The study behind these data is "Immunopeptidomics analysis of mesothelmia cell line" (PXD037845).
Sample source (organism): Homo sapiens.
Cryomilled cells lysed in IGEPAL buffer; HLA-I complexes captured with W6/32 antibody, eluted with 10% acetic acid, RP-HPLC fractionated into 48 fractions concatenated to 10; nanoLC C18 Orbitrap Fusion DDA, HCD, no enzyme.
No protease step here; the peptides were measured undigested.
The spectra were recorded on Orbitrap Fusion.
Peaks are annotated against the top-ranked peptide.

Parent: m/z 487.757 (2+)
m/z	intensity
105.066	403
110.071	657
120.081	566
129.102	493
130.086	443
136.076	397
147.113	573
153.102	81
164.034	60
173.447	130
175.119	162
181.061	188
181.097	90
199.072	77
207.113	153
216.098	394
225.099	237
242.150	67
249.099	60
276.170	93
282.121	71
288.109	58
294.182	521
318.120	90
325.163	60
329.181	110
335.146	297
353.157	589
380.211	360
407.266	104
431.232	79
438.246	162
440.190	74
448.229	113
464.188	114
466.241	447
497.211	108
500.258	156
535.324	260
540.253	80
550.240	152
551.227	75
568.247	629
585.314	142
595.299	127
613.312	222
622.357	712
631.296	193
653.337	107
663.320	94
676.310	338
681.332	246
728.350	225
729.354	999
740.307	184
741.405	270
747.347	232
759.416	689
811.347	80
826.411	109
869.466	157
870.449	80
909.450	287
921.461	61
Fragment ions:
ion	m/z
y1 +K	147.11
y2 +F	294.18
y3 +L	407.27
y5 +GA	535.32
y6 +S	622.36
y7 +H	759.42
y7++	380.21
b2 +SQ	216.10
b3 +H	353.16
b4 +S	440.19
b5 +G	497.21
b6 +A	568.25
b7 +L	681.33
y1-H2O	129.10
y1-NH3	130.09
y2-H2O	276.17
y7-H2O	741.41
y8-H2O	869.47
y8-NH3	870.45
b2-NH3	199.07
b3-H2O	335.15
b6-H2O	550.24
b6-NH3	551.23
b7-H2O	663.32
a3	325.16
a6	540.25
a7	653.34
int(HS)	225.10
int(GAL)	242.15
int(HSG)	282.12
int(SGAL)	329.18
imm(H)	110.07
imm(F)	120.08
Possible peptides:
1. SQHSGALFK | 99%
Modified residues: none; Calculated monoisotopic mass: 973.4981 Da; Share of listed intensity explained: 61%; Backbone bonds with an ion: 7 of 8; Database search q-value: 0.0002; Protein match: Ras-associated and pleckstrin homology domains-containing protein 1 (RAPH1, Q70E73); Location: 677-685; Precursor neutral mass: 973.499 Da